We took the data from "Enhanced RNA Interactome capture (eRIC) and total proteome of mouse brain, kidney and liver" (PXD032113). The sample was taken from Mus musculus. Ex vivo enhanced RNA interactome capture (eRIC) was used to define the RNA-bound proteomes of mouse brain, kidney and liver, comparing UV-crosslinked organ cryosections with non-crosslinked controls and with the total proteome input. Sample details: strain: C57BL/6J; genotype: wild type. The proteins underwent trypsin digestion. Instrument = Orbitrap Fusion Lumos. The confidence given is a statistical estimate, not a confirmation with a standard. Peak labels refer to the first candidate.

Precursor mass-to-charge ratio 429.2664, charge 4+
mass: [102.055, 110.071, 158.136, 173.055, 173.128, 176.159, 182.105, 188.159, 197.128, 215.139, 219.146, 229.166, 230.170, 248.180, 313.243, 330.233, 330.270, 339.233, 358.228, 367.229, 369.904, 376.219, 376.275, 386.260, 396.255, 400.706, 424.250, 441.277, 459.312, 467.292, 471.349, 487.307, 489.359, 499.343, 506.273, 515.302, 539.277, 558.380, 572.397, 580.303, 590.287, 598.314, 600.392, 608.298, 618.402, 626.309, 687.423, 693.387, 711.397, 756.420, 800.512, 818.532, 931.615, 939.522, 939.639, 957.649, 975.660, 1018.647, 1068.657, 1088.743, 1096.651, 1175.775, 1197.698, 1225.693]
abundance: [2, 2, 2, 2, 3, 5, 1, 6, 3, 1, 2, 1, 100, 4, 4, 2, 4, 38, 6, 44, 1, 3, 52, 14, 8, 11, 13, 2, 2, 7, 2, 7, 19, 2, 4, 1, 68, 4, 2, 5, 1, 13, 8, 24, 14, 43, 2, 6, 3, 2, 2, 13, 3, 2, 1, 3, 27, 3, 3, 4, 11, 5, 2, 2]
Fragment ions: 102.06 -> imm(E), 110.07 -> imm(H), 173.06 -> int(GD), 230.17 -> tag ion, 339.23 -> a1, 367.23 -> b1, 376.28 -> y1, 396.26 -> a2, 424.25 -> b2, 459.31 -> int(K(tmt)E-CO), 471.35 -> y2-H2O, 487.31 -> int(K(tmt)E), 489.36 -> y2, 539.28 -> b3, 558.38 -> int(SLK(tmt)), 598.31 -> a4, 600.39 -> y3-H2O, 608.30 -> b4-H2O, 618.40 -> y3, 626.31 -> b4, 687.42 -> int(SLK(tmt)E), 957.65 -> y4-H2O, 975.66 -> y4, 1068.66 -> a6, 1088.74 -> y5, 1096.65 -> b6, 1175.78 -> y6, 1197.70 -> a7, 1225.69 -> b7
Peptide: (tmt)-HGDSLK(tmt)EIK(tmt)
ID confidence: very high, 99%
PTMs: a TMT 6/10/11-plex tag on the N-terminus, a TMT 6/10/11-plex tag on K6 and a TMT 6/10/11-plex tag on K9; Molecular formula: C68[13C]12H135N16[15N]3O21; Calculated monoisotopic mass: 1713.0394 Da; Intensity explained: 80%; Bond coverage: 8 of 8